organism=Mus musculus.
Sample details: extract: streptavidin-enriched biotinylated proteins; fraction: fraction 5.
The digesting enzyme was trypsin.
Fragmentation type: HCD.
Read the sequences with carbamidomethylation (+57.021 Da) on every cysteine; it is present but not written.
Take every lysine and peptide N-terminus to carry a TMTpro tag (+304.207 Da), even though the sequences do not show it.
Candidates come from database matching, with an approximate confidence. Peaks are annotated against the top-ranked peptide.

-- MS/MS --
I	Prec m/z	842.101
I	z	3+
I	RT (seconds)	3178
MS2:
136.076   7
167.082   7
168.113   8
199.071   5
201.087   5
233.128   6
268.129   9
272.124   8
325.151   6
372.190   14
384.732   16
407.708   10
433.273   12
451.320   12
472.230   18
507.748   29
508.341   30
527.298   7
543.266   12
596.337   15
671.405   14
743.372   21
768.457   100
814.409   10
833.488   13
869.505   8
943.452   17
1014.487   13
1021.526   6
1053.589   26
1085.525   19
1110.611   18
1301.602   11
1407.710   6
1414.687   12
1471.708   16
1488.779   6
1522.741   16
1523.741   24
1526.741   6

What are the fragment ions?
Y immonium	136.076
int AE	201.087
int AEA	272.124
y(4)++	384.732
b(1)	433.273
y(1)	451.320
y(2)	508.341
y(7)++	527.298
b(2)	596.337
y(3)	671.405
b(3)	743.372
y(4)	768.457
b(4)	814.409
y(5)	869.505
b(5)	943.452
b(6)	1014.487
b(7)-CH4SO	1021.526
y(7)	1053.589
b(7)	1085.525
y(8)	1110.611
b(9)	1301.602
b(11)-CH4SO	1407.710
b(10)	1414.687
b(11)	1471.708

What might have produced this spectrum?
- QYM[Oxidation]AEAASELGPSTPYGK - confident, 99%